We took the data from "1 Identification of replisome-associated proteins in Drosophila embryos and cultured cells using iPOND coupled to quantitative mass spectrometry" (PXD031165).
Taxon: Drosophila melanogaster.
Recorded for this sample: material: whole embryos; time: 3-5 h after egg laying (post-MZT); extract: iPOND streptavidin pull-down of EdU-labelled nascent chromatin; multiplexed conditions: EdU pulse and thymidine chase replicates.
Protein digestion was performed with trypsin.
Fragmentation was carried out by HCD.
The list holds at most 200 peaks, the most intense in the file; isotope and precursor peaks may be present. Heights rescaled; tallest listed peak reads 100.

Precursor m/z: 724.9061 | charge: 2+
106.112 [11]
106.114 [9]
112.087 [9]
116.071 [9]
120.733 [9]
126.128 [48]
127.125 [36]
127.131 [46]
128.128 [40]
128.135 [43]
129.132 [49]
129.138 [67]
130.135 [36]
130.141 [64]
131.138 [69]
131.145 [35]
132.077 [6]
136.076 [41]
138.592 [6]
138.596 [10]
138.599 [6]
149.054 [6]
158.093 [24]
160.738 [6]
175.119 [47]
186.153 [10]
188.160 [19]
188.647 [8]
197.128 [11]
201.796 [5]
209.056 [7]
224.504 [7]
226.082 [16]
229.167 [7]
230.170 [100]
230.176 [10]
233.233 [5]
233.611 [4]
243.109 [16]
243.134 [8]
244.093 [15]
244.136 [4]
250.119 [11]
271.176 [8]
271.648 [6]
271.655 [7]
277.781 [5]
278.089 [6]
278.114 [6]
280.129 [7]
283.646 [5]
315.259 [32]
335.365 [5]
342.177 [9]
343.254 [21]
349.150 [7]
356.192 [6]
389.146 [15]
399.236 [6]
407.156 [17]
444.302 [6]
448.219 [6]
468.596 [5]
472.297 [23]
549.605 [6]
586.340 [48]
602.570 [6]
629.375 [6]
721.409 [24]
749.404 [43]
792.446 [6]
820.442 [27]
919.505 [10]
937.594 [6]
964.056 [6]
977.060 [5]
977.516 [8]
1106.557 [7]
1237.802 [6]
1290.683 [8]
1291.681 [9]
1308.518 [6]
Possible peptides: {"(+229.16)-IENYAVNQLR": "very strong, 99%"}
Modified residues: a TMT 6/10/11-plex tag on the N-terminus | Intensity explained: 76% | Cleavages seen: 7 of 9 | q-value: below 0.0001 | Source protein: Female-specific independent of transformer (fit, Q9VD66) | Protein positions: 78-87 | Organism: Drosophila melanogaster | Neutral mass: 1447.798 Da
Matched peaks:
112.087  imm. R-NH3
126.128  tag reporter
127.125  tag reporter
127.131  tag reporter
128.128  tag reporter
128.135  tag reporter
129.132  tag reporter
129.138  tag reporter
130.135  tag reporter
130.141  tag reporter
131.138  tag reporter
131.145  tag reporter
136.076  imm. Y
158.093  y1-NH3
175.119  y1
230.170  cleaved tag
271.176  y2-NH3
315.259  a1
342.177  VNQ internal
343.254  b1
349.150  NYA internal
356.192  NQL internal
389.146  ENY-H2O internal
399.236  y3-NH3
407.156  ENY internal
444.302  a2
448.219  NYAV internal
472.297  b2
586.340  b3
629.375  y5
721.409  a4
749.404  b4
792.446  a5
820.442  b5
919.505  b6
977.516  y8
1106.557  y9